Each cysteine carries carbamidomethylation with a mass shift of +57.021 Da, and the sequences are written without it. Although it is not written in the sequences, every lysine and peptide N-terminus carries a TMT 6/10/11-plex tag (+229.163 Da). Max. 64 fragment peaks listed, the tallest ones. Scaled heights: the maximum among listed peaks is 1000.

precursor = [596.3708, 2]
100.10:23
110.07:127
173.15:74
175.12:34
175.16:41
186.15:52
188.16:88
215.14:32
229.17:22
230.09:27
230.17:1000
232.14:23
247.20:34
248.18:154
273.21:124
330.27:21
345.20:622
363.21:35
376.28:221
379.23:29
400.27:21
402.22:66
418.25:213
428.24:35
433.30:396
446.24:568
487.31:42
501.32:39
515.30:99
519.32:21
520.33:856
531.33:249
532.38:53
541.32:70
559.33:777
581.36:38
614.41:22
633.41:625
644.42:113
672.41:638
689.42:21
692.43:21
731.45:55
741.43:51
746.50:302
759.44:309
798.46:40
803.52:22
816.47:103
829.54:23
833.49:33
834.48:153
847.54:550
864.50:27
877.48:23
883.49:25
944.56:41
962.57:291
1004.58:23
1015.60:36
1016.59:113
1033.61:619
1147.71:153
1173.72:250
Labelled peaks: {"230.17": "cleaved tag", "520.33": "y3", "559.33": "b3", "672.41": "b4", "633.41": "y4", "345.20": "b1", "446.24": "b2", "847.54": "y6", "433.30": "y2", "759.44": "b5", "746.50": "y5", "531.33": "a3", "376.28": "y1", "418.25": "a2", "644.42": "a4", "816.47": "b6", "541.32": "b3-H2O", "731.45": "a5", "741.43": "b5-H2O", "798.46": "b6-H2O", "428.24": "b2-H2O", "215.14": "int(TL)", "829.54": "y6-H2O"}
Proposed sequence: DTLLSGK, probability 0.99
Calculated monoisotopic mass: 1190.7276 Da; Cleavages seen: 6 of 6

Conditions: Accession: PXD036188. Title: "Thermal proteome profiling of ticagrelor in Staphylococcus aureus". This one is from Staphylococcus aureus. Proteolysis: trypsin. Instrument of acquisition: Q Exactive.